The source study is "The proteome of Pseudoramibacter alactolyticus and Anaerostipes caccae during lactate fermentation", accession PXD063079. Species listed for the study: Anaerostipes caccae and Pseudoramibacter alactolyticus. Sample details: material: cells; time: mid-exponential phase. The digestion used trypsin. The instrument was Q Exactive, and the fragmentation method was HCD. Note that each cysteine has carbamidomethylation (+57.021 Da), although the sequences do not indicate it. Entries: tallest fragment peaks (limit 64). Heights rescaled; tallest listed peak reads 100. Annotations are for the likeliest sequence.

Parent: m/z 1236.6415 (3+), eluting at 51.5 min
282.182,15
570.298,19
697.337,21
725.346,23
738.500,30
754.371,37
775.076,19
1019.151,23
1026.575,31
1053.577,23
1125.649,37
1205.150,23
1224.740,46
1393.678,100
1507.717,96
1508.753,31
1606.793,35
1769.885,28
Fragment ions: b3-H2O 282.18 | y12++ 697.34 | y13++ 754.37 | b10 1026.58 | b11 1125.65 | b12 1224.74 | y12 1393.68 | y13 1507.72 | y14 1606.79 | y15 1769.89
Peptide: IVSIVKDGDVVVLDGATGEAYVNPEDSVLEDYKAK (tentative, 60%); alternatively other (tentative, 40%)